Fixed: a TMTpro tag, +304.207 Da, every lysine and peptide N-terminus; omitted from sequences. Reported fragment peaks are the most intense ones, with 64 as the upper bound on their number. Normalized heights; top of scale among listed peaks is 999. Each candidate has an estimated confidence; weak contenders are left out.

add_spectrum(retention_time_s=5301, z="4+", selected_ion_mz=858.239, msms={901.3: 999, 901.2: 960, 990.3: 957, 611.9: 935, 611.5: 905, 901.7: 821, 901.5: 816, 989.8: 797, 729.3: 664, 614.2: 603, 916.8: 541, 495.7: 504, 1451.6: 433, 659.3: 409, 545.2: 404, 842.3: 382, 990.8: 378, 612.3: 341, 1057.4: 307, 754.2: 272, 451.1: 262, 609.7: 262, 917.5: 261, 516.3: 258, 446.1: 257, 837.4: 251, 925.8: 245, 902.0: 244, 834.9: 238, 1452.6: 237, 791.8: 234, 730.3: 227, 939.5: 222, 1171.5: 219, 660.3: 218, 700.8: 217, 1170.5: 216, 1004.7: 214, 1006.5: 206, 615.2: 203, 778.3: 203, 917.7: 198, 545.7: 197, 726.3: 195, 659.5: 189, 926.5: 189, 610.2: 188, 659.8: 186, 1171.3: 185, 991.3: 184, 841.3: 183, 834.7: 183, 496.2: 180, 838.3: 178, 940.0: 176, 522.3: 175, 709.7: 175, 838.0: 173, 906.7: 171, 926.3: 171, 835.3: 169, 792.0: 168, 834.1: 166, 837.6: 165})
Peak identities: 614.2 (y5) | 615.2 (y5 M+1) | 726.3 (y13++) | 729.3 (y6) | 730.3 (y6 M+1) | 778.3 (b5) | 842.3 (y7) | 989.8 (b13++) | 1006.5 (y15++) | 1057.4 (y9) | 1170.5 (y10) | 1171.5 (y18++) | 1451.6 (y13) | 1452.6 (y13 M+1)
Match: AAMEALVVEVTKQPAIISQLDPVNER
Conf.: probable, 90%
Other contenders: none
Mods: only the fixed ones; Elemental formula: C139[13C]14H259N35[15N]4O46S; Monoisotopic mass: 3428.9198 Da; Matched intensity: 23%; Backbone bonds with an ion: 9 of 25; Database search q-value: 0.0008; Protein: ATP-dependent RNA helicase A (DHX9, Q08211); Protein positions: 1105-1130; Neutral mass: 3428.927 Da; Residues the ladder does not order: A1-A5, L6-V8, E9-T11, K12-Q13, P14-I16, S18-Q19, P22-R26

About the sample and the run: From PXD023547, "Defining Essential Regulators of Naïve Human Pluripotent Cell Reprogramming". Sample organism: Homo sapiens. The sample: material: pluripotent stem cell chromatin; extract: anti-PCGF3+5 chromatin immunoprecipitation (RIME). Protein cleavage by trypsin. Setup: Orbitrap Fusion Lumos, CID. Low-resolution MS/MS; allow 0.5 m/z on fragment masses.